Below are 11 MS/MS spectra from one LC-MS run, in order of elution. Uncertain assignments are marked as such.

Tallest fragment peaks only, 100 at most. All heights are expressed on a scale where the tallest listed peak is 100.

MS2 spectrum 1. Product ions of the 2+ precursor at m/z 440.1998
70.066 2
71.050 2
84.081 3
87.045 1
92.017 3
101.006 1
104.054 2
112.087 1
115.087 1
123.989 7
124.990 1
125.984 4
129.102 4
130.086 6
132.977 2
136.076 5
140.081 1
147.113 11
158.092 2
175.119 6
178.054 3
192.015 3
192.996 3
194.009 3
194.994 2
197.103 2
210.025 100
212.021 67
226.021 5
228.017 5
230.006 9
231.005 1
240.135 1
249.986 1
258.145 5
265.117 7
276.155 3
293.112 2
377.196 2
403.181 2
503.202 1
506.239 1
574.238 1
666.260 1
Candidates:
1. GRC[+57.0215]EAMR [fairly high, 90%]
Elemental formula: C32H58N14O11S2; Mass error: -0.0 ppm; Bond coverage: 4 of 6; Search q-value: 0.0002
Interpreted peaks: y1 (175.119) | y3 (377.196) | y4 (506.239) | b4 (503.202) | b5 (574.238) | y1-NH3 (158.092) | b2-NH3 (197.103) | M immonium (104.054) | R-NH3 immonium (112.087)

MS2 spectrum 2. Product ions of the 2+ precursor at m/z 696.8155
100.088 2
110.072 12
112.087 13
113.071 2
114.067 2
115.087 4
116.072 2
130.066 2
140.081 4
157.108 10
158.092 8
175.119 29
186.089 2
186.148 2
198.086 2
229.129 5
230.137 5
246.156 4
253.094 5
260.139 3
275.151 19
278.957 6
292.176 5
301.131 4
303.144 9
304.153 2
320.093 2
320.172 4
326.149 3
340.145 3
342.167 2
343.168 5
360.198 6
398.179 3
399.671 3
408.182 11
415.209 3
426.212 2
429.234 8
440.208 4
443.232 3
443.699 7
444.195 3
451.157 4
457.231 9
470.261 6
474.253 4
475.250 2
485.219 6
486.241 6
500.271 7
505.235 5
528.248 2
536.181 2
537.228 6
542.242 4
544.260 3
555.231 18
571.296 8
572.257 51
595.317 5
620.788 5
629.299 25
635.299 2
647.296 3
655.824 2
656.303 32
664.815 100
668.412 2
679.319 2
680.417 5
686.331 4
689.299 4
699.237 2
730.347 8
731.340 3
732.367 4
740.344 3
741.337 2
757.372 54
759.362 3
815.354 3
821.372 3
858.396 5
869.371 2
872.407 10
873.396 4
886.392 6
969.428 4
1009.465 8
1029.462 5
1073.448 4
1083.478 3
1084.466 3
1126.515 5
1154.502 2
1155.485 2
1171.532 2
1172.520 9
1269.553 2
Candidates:
1. RYHDWGAM[+15.9949]NAR [high, 99%]
Elemental formula: C59H85N21O17S; Mass error: +0.8 ppm; Bond coverage: 9 of 10; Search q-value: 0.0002
Interpreted peaks: y1 (175.119) | y2 (246.156) | y3 (360.198) | y6 (635.299) | y7 (821.372) | y9 (1073.448) | y9(2+) (537.228) | b2 (320.172) | b3 (457.231) | b4 (572.257) | b6 (815.354) | b6(2+) (408.182) | b7 (886.392) | b7(2+) (443.699) | y1-H2O (157.108) | y1-NH3 (158.092) | y2-NH3 (229.129) | y3-NH3 (343.168) | y4-CH4SO (443.232) | y6-CH4SO (571.296) | y7-CH4SO (757.372) | y9-CH4SO (1009.465) | y9-CH4SO(2+) (505.235) | y10-CH4SO (1172.520) | b2-NH3 (303.144) | b3-NH3 (440.208) | b4-NH3 (555.231) | b6-NH3(2+) (399.671) | b7-NH3 (869.371) | b8-CH4SO (969.428) | b9-CH4SO (1083.478) | a2 (292.176) | a3 (429.234) | a4 (544.260) | a7 (858.396) | precursor-CH4SO(2+) (664.815) | H immonium (110.072) | R-NH3 immonium (112.087)

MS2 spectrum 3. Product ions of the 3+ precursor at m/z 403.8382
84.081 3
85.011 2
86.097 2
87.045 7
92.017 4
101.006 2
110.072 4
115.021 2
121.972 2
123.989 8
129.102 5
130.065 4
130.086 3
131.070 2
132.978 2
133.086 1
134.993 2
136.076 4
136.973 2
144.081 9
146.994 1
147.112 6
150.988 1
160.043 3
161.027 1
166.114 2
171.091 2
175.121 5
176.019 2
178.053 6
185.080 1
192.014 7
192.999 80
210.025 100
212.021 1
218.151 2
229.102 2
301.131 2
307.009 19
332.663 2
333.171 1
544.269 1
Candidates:
1. YHDWGAM[+15.9949]DAK [fairly high, 90%]
Elemental formula: C53H72N14O17S; Mass error: +0.6 ppm; Bond coverage: 4 of 9; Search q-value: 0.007
Interpreted peaks: y1 (147.112) | y2 (218.151) | y3 (333.171) | b2 (301.131) | y1-H2O (129.102) | y1-NH3 (130.086) | y6-CH4SO (544.269) | K-NH3 immonium (84.081) | H immonium (110.072) | Y immonium (136.076)

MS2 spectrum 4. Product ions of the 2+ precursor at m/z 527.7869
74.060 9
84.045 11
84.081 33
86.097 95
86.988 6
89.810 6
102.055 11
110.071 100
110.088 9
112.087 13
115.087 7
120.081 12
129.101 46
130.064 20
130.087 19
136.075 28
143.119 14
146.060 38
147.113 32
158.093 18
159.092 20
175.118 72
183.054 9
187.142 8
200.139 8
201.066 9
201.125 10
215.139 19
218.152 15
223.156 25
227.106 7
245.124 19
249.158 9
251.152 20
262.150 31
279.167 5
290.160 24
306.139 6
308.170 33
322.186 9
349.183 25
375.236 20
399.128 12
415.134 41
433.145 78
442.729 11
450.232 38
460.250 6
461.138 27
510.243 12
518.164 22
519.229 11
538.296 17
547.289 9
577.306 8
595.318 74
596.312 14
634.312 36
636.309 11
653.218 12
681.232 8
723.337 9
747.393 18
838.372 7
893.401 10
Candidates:
1. AVHLSSGGQAK [high, 99%]
Elemental formula: C44H75N15O15; Mass error: +2.4 ppm; Bond coverage: 7 of 10; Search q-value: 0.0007
Interpreted peaks: y1 (147.113) | y2 (218.152) | y5 (460.250) | y6 (547.289) | y7 (634.312) | y8 (747.393) | y9(2+) (442.729) | b3 (308.170) | b6 (595.318) | y1-H2O (129.101) | y1-NH3 (130.087) | y2-H2O (200.139) | y2-NH3 (201.125) | b3-H2O (290.160) | b6-H2O (577.306) | a2 (143.119) | Q-NH3 immonium (84.045) | K-NH3 immonium (84.081) | L/I immonium (86.097) | H immonium (110.071)

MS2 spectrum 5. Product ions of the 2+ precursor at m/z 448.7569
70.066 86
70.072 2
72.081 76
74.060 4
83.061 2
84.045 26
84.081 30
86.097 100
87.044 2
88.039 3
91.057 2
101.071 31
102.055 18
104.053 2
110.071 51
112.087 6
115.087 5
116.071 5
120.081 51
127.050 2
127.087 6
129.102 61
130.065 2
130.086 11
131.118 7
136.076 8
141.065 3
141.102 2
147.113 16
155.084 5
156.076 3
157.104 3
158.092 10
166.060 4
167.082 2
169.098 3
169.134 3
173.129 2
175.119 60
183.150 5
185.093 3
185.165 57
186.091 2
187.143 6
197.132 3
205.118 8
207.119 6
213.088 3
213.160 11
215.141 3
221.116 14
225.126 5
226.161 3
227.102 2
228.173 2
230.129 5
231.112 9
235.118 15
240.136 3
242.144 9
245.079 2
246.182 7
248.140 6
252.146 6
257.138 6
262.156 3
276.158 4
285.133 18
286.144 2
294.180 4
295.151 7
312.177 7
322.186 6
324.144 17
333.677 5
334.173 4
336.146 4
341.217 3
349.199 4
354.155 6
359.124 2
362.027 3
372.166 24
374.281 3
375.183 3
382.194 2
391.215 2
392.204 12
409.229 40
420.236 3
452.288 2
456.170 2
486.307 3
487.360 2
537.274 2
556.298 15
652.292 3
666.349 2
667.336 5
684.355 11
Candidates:
1. VLQFPHR [fairly high, 90%]
Elemental formula: C42H65N13O9; Mass error: -4.0 ppm; Bond coverage: 5 of 6; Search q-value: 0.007
Interpreted peaks: y1 (175.119) | y2 (312.177) | y3 (409.229) | y4 (556.298) | y5 (684.355) | b2 (213.160) | b3 (341.217) | y1-NH3 (158.092) | y2-NH3 (295.151) | y3-NH3 (392.204) | a2 (185.165) | int PH (235.118) | P immonium (70.066) | V immonium (72.081) | Q-NH3 immonium (84.045) | L/I immonium (86.097) | Q immonium (101.071) | H immonium (110.071) | R-NH3 immonium (112.087) | F immonium (120.081)

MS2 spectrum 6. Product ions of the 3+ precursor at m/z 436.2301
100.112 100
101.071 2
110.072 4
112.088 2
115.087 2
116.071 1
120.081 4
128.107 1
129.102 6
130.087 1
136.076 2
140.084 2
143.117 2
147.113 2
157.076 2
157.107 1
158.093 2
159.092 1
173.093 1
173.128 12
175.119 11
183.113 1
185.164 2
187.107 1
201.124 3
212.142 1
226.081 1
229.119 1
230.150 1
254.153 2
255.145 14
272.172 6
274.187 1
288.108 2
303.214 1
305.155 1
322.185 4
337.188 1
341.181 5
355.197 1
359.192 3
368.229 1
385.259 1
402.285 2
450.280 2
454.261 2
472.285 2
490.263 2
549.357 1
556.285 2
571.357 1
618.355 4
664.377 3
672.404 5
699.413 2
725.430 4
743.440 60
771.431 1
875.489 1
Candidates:
1. ENQTAVDVFKR [fairly high, 90%]
Elemental formula: C56H91N17O19; Mass error: +0.6 ppm; Bond coverage: 4 of 10; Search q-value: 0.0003
Interpreted peaks: y1 (175.119) | y2 (303.214) | y3 (450.280) | y5 (664.377) | y1-H2O (157.107) | y1-NH3 (158.093) | b2-H2O (226.081) | Q immonium (101.071) | R-NH3 immonium (112.088) | F immonium (120.081)

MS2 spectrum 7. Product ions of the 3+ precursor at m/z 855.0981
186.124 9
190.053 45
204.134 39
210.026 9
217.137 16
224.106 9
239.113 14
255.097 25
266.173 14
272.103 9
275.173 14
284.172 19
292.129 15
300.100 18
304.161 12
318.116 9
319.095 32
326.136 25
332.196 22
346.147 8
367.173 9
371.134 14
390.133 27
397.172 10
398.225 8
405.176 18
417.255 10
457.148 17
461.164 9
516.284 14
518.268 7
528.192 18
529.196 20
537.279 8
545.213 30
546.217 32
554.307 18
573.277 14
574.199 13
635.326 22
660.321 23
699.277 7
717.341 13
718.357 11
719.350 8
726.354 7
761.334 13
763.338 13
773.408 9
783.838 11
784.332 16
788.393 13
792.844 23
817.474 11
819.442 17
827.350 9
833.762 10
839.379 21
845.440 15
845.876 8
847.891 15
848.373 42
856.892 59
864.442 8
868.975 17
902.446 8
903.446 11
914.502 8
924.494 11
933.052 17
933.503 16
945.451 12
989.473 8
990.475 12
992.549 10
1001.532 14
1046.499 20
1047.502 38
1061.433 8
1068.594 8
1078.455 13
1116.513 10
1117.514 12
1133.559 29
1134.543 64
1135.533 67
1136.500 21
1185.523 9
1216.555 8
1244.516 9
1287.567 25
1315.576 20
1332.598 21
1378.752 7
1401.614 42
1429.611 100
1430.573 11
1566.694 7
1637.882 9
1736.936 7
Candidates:
1. [+42.0106]-M[+15.9949]EAATHQVGMAGPRPVVLSGPSGAGK [high, 99%]
Elemental formula: C108H179N33O35S2; Mass error: +1.6 ppm; Bond coverage: 16 of 25; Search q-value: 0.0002
Interpreted peaks: y2 (204.134) | y3 (275.173) | y4 (332.196) | y6 (516.284) | y8 (660.321) | y9 (773.408) | y12 (1068.594) | y18 (1637.882) | y18(2+) (819.442) | y19 (1736.936) | y19(2+) (868.975) | y21(2+) (1001.532) | b1 (190.053) | b2 (319.095) | b3 (390.133) | b4 (461.164) | b6 (699.277) | b7 (827.350) | b11 (1185.523) | y2-H2O (186.124) | y20-NH3(2+) (924.494) | y21-H2O(2+) (992.549) | b2-CH4SO (255.097) | b3-CH4SO (326.136) | b4-CH4SO (397.172) | b7-CH4SO (763.338) | precursor-CH4SO(3+) (833.762)

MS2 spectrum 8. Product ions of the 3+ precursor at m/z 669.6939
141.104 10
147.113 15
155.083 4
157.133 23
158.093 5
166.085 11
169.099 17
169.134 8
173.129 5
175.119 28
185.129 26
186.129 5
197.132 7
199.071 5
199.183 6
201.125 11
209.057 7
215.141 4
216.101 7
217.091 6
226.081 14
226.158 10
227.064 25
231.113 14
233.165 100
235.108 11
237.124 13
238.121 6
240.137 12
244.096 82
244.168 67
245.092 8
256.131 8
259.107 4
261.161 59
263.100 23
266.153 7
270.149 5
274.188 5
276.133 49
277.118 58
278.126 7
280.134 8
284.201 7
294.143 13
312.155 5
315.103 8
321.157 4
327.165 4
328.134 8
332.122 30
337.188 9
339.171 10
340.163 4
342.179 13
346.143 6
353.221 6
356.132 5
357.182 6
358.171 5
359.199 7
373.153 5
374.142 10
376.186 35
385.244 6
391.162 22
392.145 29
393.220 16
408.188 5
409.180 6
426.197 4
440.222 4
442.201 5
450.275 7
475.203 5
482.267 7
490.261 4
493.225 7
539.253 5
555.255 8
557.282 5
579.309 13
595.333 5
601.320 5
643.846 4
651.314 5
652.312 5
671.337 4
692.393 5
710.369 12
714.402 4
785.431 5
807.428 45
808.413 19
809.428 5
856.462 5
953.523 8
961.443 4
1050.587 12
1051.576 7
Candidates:
1. ALVTPASTSEPPAALELDPK [high, 99%]
Elemental formula: C89H147N21O31; Mass error: +1.3 ppm; Bond coverage: 12 of 19; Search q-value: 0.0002
Interpreted peaks: y1 (147.113) | y2 (244.168) | y3 (359.199) | y5 (601.320) | y6 (714.402) | y7 (785.431) | y7(2+) (393.220) | y8 (856.462) | y9 (953.523) | y10 (1050.587) | b2 (185.129) | b3 (284.201) | b4 (385.244) | a2 (157.133)

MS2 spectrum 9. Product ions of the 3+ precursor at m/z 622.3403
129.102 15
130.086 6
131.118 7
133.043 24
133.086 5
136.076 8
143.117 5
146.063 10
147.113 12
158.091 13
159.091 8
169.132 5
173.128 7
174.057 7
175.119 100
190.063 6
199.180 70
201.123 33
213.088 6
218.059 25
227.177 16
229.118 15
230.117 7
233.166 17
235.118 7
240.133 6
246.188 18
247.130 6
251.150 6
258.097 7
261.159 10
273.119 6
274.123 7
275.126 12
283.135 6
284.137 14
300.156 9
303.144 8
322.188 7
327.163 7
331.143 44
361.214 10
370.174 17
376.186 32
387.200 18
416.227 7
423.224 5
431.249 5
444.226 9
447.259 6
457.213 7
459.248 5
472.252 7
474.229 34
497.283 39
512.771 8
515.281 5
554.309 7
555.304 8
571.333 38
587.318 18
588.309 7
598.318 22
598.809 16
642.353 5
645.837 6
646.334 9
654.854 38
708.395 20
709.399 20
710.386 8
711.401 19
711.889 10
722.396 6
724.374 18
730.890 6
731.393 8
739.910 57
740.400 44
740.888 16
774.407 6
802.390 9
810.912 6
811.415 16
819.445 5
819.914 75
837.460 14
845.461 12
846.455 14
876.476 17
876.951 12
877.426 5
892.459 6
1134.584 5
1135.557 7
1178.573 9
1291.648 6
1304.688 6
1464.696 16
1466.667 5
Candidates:
1. LLC[+57.0215]GLLSDRLHISPDR [high, 99%]
Elemental formula: C80H137N25O24S; Mass error: +0.1 ppm; Bond coverage: 13 of 15; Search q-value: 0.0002
Interpreted peaks: y1 (175.119) | y4 (474.229) | y5 (587.318) | y6 (724.374) | y7 (837.460) | y8(2+) (497.283) | y10(2+) (598.318) | y11(2+) (654.854) | y12(2+) (711.401) | y14(2+) (819.914) | y15(2+) (876.476) | b2 (227.177) | b3 (387.200) | b4 (444.226) | b10(2+) (571.333) | b13(2+) (739.910) | y1-NH3 (158.091) | y2-NH3 (273.119) | y3-NH3 (370.174) | y4-NH3 (457.213) | y7-H2O (819.445) | y10-NH3 (1178.573) | y11-H2O(2+) (645.837) | y11-NH3(2+) (646.334) | y13-H2O(2+) (730.890) | y14-H2O(2+) (810.912) | y14-NH3(2+) (811.415) | b13-NH3(2+) (731.393) | a2 (199.180) | int LS-CO (173.128) | int C[+57.0215]G-CO (190.063) | int LS (201.123) | int PD (213.088) | int C[+57.0215]G (218.059) | int LH (251.150) | int LC[+57.0215] (274.123) | int LC[+57.0215]G (331.143) | int LSDR (472.252) | C(cam) immonium (133.043)

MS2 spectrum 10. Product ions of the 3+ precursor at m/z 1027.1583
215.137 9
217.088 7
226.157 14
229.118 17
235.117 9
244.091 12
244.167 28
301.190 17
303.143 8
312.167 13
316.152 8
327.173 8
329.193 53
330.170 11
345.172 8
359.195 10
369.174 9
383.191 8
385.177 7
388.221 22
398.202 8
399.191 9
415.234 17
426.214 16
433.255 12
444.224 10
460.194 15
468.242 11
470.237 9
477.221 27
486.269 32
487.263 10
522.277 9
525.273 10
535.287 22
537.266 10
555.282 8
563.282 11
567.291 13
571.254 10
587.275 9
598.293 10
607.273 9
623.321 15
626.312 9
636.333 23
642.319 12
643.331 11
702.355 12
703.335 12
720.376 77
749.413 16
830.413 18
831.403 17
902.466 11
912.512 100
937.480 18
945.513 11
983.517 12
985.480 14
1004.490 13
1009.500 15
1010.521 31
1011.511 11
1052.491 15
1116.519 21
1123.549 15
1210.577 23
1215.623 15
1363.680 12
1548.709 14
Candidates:
1. TVLDSGISELMTHM[+15.9949]WFVMHQPHAGNPK [low, 45%]
2. TVLDSGISELM[+15.9949]THMWFVMHQPHAGNPK [low, 40%]
The site of the modification is ambiguous.
Interpreted peaks (best match): y2 (244.167) | y4 (415.234) | y5 (486.269) | y6 (623.321) | y6(2+) (312.167) | y7 (720.376) | y9 (985.480) | y10 (1116.519) | y11 (1215.623) | y2-H2O (226.157) | y4-NH3 (398.202) | y8-NH3 (831.403) | b6-H2O (555.282) | int LDS (316.152) | int PHAGN (477.221)

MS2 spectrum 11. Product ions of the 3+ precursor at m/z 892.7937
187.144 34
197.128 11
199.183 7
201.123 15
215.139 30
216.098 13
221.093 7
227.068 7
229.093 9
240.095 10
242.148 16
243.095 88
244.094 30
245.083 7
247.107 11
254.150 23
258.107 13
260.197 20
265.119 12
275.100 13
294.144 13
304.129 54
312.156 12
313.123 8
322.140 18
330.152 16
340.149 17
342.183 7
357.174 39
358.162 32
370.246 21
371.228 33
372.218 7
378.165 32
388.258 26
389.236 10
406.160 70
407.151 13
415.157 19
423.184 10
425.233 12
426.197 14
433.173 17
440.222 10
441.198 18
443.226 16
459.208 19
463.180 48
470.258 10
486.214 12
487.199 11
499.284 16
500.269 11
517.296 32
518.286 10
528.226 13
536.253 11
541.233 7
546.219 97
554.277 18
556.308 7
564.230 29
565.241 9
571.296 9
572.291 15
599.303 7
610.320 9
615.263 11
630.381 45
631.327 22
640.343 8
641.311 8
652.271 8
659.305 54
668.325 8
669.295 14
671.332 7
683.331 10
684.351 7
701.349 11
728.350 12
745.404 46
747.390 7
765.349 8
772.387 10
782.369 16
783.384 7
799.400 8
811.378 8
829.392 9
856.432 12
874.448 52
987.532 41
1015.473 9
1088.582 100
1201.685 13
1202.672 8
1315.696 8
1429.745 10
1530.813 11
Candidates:
1. [+42.0106]-AEYGTLLQDLTNNITLEDLEQLK [high, 99%]
Elemental formula: C117H190N28O43; Mass error: +1.9 ppm; Bond coverage: 16 of 22; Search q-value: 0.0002
Interpreted peaks: y2 (260.197) | y3 (388.258) | y4 (517.296) | y5 (630.381) | y6 (745.404) | y7 (874.448) | y8 (987.532) | y9 (1088.582) | y10 (1201.685) | y11 (1315.696) | y12 (1429.745) | y13 (1530.813) | b2 (243.095) | b3 (406.160) | b4 (463.180) | b5 (564.230) | y3-H2O (370.246) | y3-NH3 (371.228) | y4-H2O (499.284) | y4-NH3 (500.269) | y7-H2O (856.432) | b5-H2O (546.219) | b6-H2O (659.305) | b7-H2O (772.387) | b9-H2O (1015.473) | a3 (378.165) | int TL-CO (187.144) | int TL-H2O (197.128) | int TL (215.139) | int TN (216.098) | int YG (221.093) | int NN (229.093) | int EQ-H2O (240.095) | int LQ (242.148) | int QD (244.094) | int EQ (258.107) | int YGT-H2O (304.129) | int YGT (322.140) | int LED-H2O (340.149) | int LQD (357.174) | int LED (358.162) | int LTNN (443.226) | int TLED (459.208) | int LLQD (470.258) | int EDLE (487.199)

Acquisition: Sample source (organism): Mus musculus. Protein cleavage by trypsin. The fragmentation method was HCD, and the measurements were made on LTQ Orbitrap Velos.